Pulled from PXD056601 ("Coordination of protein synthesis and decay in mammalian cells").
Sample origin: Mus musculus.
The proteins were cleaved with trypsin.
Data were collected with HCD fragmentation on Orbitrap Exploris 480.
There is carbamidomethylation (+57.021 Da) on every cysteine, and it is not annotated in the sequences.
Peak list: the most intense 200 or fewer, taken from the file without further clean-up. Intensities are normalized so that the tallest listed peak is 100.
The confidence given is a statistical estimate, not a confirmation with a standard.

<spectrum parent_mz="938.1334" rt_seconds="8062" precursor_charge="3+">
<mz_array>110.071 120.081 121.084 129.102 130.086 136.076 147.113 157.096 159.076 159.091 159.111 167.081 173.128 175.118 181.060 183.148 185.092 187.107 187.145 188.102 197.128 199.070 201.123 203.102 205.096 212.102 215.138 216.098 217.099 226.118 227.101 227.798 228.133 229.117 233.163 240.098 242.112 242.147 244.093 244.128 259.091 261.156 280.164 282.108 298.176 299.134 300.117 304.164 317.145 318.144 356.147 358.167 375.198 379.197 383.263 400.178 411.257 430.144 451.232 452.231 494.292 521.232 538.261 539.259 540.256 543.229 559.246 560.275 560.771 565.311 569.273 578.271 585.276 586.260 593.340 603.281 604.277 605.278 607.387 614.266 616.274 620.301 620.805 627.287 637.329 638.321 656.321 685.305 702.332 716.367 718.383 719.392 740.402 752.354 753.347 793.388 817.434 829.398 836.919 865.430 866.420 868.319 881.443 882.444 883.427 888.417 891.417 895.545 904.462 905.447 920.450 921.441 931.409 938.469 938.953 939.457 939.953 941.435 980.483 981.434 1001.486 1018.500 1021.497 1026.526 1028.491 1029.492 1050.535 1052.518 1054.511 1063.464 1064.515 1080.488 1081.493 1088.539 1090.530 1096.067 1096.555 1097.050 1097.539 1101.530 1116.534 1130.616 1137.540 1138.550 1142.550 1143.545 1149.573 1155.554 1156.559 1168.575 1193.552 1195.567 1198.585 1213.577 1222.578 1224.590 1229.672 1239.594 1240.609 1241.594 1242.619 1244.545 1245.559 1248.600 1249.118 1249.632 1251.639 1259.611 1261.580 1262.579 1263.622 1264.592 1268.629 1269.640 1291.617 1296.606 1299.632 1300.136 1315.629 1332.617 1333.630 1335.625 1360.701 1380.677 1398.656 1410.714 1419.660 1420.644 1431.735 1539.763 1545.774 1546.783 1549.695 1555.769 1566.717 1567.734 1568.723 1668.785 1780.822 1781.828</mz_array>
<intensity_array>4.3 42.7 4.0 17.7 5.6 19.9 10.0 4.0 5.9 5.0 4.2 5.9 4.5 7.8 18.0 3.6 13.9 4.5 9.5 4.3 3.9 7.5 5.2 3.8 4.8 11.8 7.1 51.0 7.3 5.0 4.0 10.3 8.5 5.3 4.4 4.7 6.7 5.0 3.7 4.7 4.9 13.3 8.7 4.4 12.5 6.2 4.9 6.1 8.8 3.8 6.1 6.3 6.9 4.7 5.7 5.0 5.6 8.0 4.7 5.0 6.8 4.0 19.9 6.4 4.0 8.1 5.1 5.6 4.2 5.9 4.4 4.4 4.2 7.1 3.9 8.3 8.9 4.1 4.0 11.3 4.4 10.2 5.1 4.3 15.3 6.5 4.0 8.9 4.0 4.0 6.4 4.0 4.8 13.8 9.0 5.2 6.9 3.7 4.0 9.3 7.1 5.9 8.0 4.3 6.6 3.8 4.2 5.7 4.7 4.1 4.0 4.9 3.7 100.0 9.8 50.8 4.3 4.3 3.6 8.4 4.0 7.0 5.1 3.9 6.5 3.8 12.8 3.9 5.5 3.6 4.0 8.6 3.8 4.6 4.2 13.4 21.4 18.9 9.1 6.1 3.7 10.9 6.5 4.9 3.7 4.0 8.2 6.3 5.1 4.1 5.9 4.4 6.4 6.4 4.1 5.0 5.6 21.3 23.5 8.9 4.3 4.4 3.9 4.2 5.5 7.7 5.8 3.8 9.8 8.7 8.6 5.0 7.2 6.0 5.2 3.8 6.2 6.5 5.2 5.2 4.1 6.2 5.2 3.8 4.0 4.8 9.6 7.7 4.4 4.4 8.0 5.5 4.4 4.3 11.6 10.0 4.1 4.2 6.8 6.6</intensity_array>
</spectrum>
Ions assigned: nothing assigned
Suggested sequence: no reliable match
Precursor neutral mass: 2811.378 Da